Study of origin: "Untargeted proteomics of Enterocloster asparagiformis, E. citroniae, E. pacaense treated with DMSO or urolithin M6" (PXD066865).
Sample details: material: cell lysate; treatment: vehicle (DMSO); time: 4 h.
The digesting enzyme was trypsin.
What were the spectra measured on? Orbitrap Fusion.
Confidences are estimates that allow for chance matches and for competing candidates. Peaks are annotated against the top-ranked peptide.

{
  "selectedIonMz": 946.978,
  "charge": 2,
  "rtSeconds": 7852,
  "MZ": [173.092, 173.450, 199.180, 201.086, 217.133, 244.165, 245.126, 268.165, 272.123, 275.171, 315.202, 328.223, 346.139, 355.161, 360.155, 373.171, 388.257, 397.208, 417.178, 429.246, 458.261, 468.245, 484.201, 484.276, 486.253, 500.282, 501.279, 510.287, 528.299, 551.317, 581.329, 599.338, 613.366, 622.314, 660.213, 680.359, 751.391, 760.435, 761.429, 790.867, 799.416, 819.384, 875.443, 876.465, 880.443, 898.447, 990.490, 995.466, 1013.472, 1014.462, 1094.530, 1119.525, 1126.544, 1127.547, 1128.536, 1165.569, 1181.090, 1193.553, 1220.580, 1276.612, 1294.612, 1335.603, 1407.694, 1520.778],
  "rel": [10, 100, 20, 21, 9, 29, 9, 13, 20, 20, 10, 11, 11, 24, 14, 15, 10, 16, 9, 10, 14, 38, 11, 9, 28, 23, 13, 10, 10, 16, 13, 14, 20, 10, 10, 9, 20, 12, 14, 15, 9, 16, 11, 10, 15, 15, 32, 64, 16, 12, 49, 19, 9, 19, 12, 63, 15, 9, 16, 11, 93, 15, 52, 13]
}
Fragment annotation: 275.171 (y3 +GAK), 388.257 (y4 +L), 551.317 (y5 +Y), 680.359 (y6 +E), 751.391 (y7 +A), 880.443 (y8 +E), 995.466 (y9 +D), 1094.530 (y10 +V), 1165.569 (y11 +A), 1294.612 (y12 +E), 1407.694 (y13 +I), 1520.778 (y14 +L), 201.086 (b2 +AE), 272.123 (b3 +A), 373.171 (b4 +T), 486.253 (b5 +L), 599.338 (b6 +I), 799.416 (b8 +EA), 1276.612 (y12-H2O), 355.161 (b4-H2O), 468.245 (b5-H2O), 581.329 (b6-H2O), 173.092 (a2), 458.261 (a5), 328.223 (int(TLI))
Call: AEATLIEAVDEAEYLGAK
Certainty: firm, 99%
Modifications: none | Molecular formula: C83H133N19O31 | Calculated mass: 1891.9415 Da | Matched intensity: 51% | Bond coverage: 14 of 17 | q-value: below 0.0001 | Source protein: Sugar phosphate isomerase/epimerase (ABID13_002833, A0A3E2VS48) | Protein positions: 89-106 | Taxon: Enterocloster citroniae | Neutral mass: 1891.941 Da | Stretches of unproven order: A1-E2, G16-K18